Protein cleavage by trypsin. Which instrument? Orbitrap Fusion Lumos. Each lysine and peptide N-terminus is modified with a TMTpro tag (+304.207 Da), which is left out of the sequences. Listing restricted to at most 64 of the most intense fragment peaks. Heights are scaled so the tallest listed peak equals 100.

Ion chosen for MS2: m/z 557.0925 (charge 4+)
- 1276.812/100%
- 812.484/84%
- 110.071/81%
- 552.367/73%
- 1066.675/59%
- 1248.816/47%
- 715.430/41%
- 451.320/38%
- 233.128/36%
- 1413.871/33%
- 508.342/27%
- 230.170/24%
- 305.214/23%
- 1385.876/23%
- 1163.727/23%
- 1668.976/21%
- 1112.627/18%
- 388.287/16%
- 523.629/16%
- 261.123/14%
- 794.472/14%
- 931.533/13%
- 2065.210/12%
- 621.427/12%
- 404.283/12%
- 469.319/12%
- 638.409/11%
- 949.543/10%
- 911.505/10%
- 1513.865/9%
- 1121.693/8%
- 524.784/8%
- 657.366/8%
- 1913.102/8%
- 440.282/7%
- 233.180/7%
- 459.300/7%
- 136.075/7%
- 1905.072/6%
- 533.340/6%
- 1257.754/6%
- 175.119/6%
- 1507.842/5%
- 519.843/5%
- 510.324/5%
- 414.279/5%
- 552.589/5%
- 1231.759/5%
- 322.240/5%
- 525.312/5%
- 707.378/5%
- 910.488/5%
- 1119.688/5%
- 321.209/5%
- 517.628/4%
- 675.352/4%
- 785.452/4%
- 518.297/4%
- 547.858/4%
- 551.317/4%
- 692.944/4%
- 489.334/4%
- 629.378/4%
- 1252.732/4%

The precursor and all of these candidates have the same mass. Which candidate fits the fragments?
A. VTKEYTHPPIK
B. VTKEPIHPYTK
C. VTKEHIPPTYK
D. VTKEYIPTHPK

B, i.e. VTKEPIHPYTK.

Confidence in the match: almost certain, 99%
Fragment annotation:
451.320 → y1
552.367 → y2
715.430 → y3
812.484 → y4
949.543 → y5
404.283 → b1
469.319 → b3²⁺
1066.675 → b4
1163.727 → b5
1276.812 → b6
1413.871 → b7
794.472 → y4-H2O
931.533 → y5-H2O
1248.816 → a6
1385.876 → a7
552.589 → precursor-H2O⁴⁺
233.128 → int(PY-CO)
261.123 → int(PY)
110.071 → imm H
136.075 → imm Y
305.214 → intact tag